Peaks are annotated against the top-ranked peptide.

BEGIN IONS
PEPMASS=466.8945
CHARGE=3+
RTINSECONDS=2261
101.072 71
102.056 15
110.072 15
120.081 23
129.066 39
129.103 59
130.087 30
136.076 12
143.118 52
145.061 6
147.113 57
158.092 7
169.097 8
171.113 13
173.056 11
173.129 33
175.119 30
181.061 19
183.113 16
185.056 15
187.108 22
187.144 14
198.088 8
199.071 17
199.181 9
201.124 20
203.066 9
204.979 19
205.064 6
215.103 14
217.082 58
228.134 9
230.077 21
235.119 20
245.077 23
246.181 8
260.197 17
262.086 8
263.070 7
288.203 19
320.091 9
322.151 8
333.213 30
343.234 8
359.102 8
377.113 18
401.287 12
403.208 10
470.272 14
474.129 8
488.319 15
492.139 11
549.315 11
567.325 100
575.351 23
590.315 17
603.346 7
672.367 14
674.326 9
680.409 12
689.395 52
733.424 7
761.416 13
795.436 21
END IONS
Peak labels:
- y1 +K, 147.113
- y2 +V, 246.181
- y3 +S, 333.213
- y4 +H, 470.272
- y5 +P, 567.325
- y6 +I, 680.409
- y7 +D, 795.436
- b2 +GA, 129.066
- b3 +V, 228.134
- y1-H2O, 129.103
- y1-NH3, 130.087
- y5-H2O, 549.315
- a2, 101.072
- int. DGG, 230.077
- int. GGM[Oxidation], 262.086
- int. GM[Oxidation]D, 320.091
- int. PHS, 322.151
- int. DGGM[Oxidation], 377.113
- imm H, 110.072
Candidates:
  GAVDGGM[Oxidation]DIPHSVK [99%]
Theoretical neutral mass: 1397.6609 Da
Share of listed intensity explained: 42%
Backbone bonds with an ion: 9 of 13
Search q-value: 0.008
Measured neutral mass: 1397.662 Da
Stretches of unproven order: G1-A2, D4-M7

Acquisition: Protein digestion was performed with trypsin. MS used: Q Exactive.